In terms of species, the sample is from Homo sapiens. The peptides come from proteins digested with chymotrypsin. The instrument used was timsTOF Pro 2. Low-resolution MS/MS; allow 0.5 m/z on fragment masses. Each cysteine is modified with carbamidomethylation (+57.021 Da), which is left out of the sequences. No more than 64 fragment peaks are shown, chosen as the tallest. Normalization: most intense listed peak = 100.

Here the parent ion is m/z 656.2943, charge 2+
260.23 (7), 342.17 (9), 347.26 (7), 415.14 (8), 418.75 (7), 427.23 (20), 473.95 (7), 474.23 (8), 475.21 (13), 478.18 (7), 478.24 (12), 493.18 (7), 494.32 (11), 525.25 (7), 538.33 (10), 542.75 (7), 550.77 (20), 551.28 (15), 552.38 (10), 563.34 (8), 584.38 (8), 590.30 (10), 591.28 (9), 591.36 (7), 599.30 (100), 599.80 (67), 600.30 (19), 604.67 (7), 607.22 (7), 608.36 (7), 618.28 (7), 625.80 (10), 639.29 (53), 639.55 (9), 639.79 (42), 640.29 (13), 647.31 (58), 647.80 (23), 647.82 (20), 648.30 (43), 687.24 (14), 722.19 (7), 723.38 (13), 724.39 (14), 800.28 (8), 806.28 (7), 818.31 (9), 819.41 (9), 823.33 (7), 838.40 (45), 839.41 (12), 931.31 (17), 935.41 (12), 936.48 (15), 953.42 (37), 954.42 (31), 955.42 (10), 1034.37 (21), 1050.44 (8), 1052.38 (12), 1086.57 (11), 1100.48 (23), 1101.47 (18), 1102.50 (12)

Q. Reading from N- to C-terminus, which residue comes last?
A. Leucine or isoleucine, symbol L/I.

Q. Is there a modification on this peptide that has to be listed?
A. No reportable modification.

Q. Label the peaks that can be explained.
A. 260.23 (y2+ +KL) | 347.26 (y3+ +S) | 494.32 (y4+ +F) | 608.36 (y5+ +N) | 723.38 (y6+ +D) | 838.40 (y7+ +D) | 953.42 (y8+ +D) | 1100.48 (y9+ +F) | 550.77 (y9++) | 599.30 (y10++ +P) | 474.23 (b4+) | 818.31 (b7+ +DDN) | 1052.38 (b9+ +FS) | 935.41 (y8-H2O+) | 936.48 (y8-NH3+) | 342.17 (b3-NH3+) | 687.24 (b6-NH3+) | 800.28 (b7-H2O+) | 1034.37 (b9-H2O+) | 590.30 (y5-H2O+ or y10-H2O++) | 647.31 (precursor-H2O++) | 839.41 (y7+ iso1) | 1101.47 (y9+ iso1)

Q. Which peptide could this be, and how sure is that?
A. NPFDDDNFSKL
Assignment confidence: secure, 99%
Alternatives: -

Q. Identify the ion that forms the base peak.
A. The m/z 599.30 peak is y10++, meaning the last 10 residues (PFDDDNFSKL), charge 2+.

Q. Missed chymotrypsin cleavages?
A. 2 missed: after F3 and F8.

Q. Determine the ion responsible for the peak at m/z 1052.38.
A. Identity of m/z 1052.38: b9+ - the first 9 residues (NPFDDDNFS), charge 1+.

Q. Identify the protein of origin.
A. AP2-associated protein kinase 1 (AAK1, Q2M2I8), residues 696 to 706.